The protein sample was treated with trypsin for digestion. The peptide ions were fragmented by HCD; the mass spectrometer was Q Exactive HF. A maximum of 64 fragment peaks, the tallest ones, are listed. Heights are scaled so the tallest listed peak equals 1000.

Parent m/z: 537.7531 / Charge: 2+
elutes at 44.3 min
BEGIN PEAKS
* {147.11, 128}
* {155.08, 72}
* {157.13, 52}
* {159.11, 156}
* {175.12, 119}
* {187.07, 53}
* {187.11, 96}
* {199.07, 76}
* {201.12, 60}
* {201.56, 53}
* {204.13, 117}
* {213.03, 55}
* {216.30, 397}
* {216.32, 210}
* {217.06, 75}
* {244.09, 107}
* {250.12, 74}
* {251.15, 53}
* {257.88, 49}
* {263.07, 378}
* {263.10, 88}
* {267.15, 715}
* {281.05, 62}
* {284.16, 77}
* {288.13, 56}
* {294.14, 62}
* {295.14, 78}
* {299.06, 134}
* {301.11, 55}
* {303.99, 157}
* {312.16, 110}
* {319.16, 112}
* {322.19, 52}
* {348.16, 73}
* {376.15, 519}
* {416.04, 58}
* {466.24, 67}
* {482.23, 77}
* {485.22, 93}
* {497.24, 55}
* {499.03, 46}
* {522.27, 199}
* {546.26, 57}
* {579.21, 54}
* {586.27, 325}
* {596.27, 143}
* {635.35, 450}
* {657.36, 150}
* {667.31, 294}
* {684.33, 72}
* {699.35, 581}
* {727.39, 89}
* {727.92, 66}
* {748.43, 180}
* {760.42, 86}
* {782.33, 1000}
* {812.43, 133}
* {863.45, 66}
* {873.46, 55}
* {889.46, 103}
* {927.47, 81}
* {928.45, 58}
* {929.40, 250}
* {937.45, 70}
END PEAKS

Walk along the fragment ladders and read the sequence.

The neutral mass of the precursor (m/z 537.7531, 2+) is 1073.492 Da.

y series, read from the C-terminus, starting from water plus a proton (19.018):
y1 175.12: +156.10 = R
y3 485.22: +310.10 = a gap, perhaps M(+15.99) + Y
y4 586.27: +101.05 = T
y5 699.35: +113.08 = L/I
y6 812.43: +113.08 = L/I
y7 927.47: +115.04 = D
Step from the final y ion to the whole peptide (MH+): 147.03 = M(+15.99)

b ions, from the N-terminus, starting at a proton (1.007):
b2 263.07: +262.06 = a gap, perhaps D + M(+15.99), or M + M
b3 376.15: +113.08 = L/I

So far the sequence reads M[Oxidation]DLLT<310.10>R, with masses in place of the unread parts. L is written for L/I.

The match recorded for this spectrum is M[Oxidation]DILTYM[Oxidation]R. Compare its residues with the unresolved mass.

310.10: YM[Oxidation], 310.099 by calculation
Total: 1073.489 Da calculated, 1073.492 Da from the precursor.

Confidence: very strong, 99%
Peaks accounted for:
y1	175.12
y3	485.22
y4	586.27
y5	699.35
y6	812.43
y7	927.47
b2	263.07
b3	376.15
y4-CH4SO	522.27
y5-CH4SO	635.35
y6-CH4SO	748.43
b2-CH4SO	199.07
b3-CH4SO	312.16
a3	348.16
Another precursor seems to contribute: FFDANYDGK (2+), giving y1 147.11, y2 204.13, b2 295.14, y3 319.16, y4 482.23, y5 596.27, y6 667.31, y7 782.33, y8 929.40